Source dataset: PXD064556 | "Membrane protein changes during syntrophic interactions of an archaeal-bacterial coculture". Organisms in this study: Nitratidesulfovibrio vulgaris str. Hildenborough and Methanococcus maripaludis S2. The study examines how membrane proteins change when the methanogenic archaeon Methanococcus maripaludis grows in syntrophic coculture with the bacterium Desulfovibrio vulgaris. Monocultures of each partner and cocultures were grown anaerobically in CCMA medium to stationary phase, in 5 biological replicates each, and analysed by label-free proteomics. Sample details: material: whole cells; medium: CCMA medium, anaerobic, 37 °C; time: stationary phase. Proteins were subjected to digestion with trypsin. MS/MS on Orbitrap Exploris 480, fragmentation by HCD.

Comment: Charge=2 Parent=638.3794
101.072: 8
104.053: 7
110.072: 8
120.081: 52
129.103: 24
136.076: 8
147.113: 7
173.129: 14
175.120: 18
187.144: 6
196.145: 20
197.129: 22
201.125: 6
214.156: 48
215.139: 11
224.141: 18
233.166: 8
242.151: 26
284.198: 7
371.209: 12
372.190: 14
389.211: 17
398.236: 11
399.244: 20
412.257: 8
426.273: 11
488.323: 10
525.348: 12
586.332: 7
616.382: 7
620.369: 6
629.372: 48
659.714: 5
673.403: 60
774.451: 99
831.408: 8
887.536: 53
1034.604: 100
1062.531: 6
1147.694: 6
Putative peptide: QLFLTGQVTLR
Confidence in the match: confident
Precursor error: +7.5 ppm
Intensity explained: 77%
Cleavages seen: 8 of 10
Protein match: Arginine decarboxylase (speA, Q72F01)
Observed mass: 1274.744 Da
Stretches of unproven order: V8-L10
Marked peaks: a1 101.072, imm(F) 120.081, internal VT-CO 173.129, y1 175.120, internal LT-CO 187.144, internal LT-H2O 197.129, internal VT 201.125, a2 214.156, internal LT 215.139, b2-H2O 224.141, b2 242.151, b3-H2O 371.209, b3-NH3 372.190, y4 488.323, b5-NH3 586.332, y5 616.382, precursor-H2O++ 629.372, y6 673.403, y7 774.451, y8 887.536, y9 1034.604, y10 1147.694